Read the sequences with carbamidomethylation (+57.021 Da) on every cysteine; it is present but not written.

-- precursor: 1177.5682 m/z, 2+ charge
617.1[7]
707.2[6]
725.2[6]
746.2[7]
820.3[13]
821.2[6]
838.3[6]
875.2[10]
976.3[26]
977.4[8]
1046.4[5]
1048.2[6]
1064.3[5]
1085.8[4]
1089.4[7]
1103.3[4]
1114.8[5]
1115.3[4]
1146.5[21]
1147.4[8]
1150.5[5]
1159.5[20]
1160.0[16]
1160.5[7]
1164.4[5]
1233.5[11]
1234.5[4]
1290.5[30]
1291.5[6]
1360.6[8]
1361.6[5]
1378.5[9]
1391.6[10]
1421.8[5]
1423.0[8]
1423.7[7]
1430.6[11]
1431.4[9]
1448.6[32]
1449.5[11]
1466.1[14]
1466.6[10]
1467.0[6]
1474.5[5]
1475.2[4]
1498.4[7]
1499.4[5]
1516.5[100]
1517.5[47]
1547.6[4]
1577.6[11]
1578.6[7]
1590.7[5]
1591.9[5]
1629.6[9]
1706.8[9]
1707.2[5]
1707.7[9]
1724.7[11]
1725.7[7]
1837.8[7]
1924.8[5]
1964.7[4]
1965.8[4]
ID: SSALASLFEGTGSGITEENLQSR (90%)
Formula: C98H160N28O39
Monoisotopic mass: 2353.1397 Da
Bond coverage: 14 of 22
Marked peaks:
1448.6: y14
1290.5: y12
976.3: y8
1146.5: y10
1233.5: y11
1430.6: y14-H2O
1724.7: y16
1577.6: y15
1449.5: y14 isotope
1391.6: y13
875.2: y7
1378.5: b15
1431.4: y14-H2O isotope
1706.8: y16-H2O
1360.6: b15-H2O
1147.4: y10 isotope
977.4: y8 isotope
1725.7: y16 isotope
1578.6: y15 isotope
746.2: y6
1837.8: y17
1089.4: y9
1291.5: y12 isotope
1924.8: y18
1064.3: b11
1046.4: b11-H2O
1590.7: b17-H2O
1103.3: b12-H2O
1234.5: y11 isotope
1965.8: b20 isotope
1964.7: b20

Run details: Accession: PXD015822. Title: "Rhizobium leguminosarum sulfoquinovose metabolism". The sample originates from Rhizobium cf. leguminosarum. Conditions of this sample: material: whole cell lysate; treatment: sulfoquinovose. Enzyme: trypsin. Fragmentation by CID; spectra measured on LTQ Orbitrap Elite. Fragment masses are of low resolution, good to about 0.5 m/z.